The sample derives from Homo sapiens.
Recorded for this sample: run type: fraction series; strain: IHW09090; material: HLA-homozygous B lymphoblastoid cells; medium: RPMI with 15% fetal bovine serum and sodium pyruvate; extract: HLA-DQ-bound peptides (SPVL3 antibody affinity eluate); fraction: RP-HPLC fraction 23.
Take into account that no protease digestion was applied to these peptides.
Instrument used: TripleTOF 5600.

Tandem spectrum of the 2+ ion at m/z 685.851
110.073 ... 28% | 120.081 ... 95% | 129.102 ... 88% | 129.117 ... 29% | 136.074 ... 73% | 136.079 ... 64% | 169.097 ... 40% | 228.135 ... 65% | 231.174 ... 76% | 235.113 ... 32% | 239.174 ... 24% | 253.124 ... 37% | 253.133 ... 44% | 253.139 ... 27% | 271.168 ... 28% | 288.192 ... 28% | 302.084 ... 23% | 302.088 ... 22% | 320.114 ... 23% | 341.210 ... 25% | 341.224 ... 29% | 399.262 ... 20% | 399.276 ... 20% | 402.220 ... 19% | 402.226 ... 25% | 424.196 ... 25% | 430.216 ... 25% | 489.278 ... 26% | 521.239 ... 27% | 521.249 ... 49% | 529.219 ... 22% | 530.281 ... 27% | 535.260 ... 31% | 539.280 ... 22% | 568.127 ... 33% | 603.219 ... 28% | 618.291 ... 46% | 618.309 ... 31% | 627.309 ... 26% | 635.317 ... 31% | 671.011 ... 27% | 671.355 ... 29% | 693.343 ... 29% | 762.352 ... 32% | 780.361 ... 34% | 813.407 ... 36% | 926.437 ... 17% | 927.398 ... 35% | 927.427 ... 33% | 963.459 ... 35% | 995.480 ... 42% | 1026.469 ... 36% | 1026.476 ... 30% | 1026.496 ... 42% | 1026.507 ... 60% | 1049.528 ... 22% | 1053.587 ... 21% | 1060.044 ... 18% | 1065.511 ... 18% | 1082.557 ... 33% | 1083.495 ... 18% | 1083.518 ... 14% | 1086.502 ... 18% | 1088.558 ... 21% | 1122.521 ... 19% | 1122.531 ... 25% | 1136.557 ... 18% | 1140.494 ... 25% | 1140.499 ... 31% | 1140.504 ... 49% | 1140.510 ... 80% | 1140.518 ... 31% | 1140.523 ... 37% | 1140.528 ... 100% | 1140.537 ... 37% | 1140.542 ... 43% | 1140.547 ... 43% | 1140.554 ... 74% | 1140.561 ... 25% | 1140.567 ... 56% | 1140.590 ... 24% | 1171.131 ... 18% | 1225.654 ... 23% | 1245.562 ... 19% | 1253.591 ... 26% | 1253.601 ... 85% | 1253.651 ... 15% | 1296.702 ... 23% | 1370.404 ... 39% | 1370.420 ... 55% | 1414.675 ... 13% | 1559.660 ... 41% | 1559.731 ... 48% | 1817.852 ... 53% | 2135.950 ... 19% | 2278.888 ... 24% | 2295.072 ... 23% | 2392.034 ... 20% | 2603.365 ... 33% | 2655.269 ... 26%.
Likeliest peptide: GSKFDTGSFVGGIV
Conf.: 99%
Molecular formula: C62H95N15O20 | Calculated mass: 1369.6878 Da | Cleavages seen: 7 of 13 | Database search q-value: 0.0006 | Protein: Porimin (TMEM123, Q8N131) | Measured neutral mass: 1369.687 Da
Marked peaks: 120.08: Imm-F | 228.14: int. GGI | 231.17: y(2) | 288.19: y(3) | 402.22: b(4)-H2O | 535.26: b(5) | 618.29: b(6)-H2O | 618.31: b(13)-H2O 2+ | 627.31: b(13) 2+ | 762.35: b(8)-H2O | 780.36: b(8) | 927.43: b(9) | 1026.50: b(10) | 1065.51: b(11)-H2O | 1083.52: b(11) | 1122.52: b(12)-H2O | 1140.53: b(12) | 1253.60: b(13)